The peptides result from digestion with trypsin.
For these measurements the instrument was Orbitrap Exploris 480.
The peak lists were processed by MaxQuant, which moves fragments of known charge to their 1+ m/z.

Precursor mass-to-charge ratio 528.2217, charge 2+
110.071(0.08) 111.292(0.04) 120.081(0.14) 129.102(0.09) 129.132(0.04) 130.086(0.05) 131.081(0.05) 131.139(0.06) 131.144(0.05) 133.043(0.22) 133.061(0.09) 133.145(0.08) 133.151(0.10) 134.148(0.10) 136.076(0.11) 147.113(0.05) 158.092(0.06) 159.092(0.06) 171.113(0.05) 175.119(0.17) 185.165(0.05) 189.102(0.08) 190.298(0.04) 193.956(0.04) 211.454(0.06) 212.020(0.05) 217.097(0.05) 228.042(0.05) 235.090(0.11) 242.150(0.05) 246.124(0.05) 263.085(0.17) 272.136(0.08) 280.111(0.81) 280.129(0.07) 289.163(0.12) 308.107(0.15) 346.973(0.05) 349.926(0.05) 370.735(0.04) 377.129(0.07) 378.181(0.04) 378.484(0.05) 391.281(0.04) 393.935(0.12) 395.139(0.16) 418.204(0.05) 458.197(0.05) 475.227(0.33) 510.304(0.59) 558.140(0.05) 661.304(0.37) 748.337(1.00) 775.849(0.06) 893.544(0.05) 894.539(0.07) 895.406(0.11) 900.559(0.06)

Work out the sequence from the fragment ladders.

Precursor (2+) at m/z 528.2217: neutral mass 1054.429 Da.

y ladder, read from the C-terminal end, beginning with water plus a proton (19.018):
y1 175.119: +156.101 = R
y2 289.163: +114.044 = N
y3 418.204: +129.041 = E
y4 475.227: +57.023 = G
y5 661.304: +186.077 = W
y6 748.337: +87.033 = S
y7 895.406: +147.069 = F
The gap from the last y ion to the whole peptide (MH+) is 160.03, which corresponds to C(+57.02)

Take a proton (1.007) as the start and read the b series from the N-terminus:
b2 308.107: +307.100 = a gap that fits C(+57.02) + F (order open)
b3 395.139: +87.032 = S

The matched peptide is C[+57.0215]FSWGENR, calculated mass 1054.429 Da.

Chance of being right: 99%
Peak identities: y1 175.119, y2 289.163, y3 418.204, y4 475.227, y5 661.304, y6 748.337, y7 895.406, b2 308.107, b3 395.139, y1-NH3 158.092, y2-NH3 272.136, y4-NH3 458.197, b3-H2O 377.129, a1 133.043, a2 280.111, F immonium 120.081, W immonium 159.092